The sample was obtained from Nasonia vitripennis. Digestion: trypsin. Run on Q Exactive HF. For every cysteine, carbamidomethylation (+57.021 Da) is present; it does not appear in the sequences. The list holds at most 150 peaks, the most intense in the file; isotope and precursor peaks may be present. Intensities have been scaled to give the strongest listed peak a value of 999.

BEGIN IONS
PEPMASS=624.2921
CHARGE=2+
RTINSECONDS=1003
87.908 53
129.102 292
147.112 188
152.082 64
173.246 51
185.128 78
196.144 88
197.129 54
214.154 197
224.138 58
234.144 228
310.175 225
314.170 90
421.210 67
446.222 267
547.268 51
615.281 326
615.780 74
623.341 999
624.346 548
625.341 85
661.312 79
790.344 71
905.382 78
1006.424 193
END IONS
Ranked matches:
- QLTDENTPDSK (0.99)
Modifications: none
Molecular formula: C50H82N14O23
Theoretical neutral mass: 1246.5677 Da
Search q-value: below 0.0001
Neutral mass: 1246.570 Da
Fragment ions: 147.112 y1, 234.144 y2, 446.222 y4, 547.268 y5, 661.312 y6, 790.344 y7, 905.382 y8, 1006.424 y9, 129.102 y1-H2O, 224.138 b2-H2O, 214.154 a2, 615.281 precursor-H2O++, 615.780 precursor-H2O++ 13C